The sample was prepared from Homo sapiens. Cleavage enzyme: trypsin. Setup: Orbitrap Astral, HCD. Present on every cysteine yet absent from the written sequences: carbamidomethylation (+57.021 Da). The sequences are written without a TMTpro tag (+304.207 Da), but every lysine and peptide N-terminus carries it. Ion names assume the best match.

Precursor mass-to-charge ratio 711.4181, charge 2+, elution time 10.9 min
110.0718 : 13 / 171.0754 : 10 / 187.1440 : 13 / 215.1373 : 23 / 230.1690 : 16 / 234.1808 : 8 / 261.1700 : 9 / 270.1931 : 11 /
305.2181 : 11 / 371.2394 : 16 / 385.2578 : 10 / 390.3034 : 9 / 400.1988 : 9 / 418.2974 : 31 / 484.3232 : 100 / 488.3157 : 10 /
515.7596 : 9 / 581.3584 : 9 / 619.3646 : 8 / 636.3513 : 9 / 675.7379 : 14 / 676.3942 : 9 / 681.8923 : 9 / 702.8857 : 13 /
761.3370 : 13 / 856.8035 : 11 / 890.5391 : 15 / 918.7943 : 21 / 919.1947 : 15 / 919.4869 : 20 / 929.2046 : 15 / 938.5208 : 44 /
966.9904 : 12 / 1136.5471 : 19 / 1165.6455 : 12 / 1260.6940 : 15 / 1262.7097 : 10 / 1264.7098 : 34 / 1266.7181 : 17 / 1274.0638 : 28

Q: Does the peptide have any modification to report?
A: Nope.

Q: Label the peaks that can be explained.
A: 215.1373 (y2+ +PV), 371.2394 (y3+ +R), 484.3232 (y4+ +L), 418.2974 (b1+ +I), 581.3584 (b2+ +Y), 938.5208 (b5+ +ELD), 390.3034 (a1+)

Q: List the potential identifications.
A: IYELDLRPV (98%)

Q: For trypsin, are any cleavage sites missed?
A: It has none.

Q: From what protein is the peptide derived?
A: Rho GTPase-activating protein 5 (ARHGAP5, Q13017), residues 629 to 637.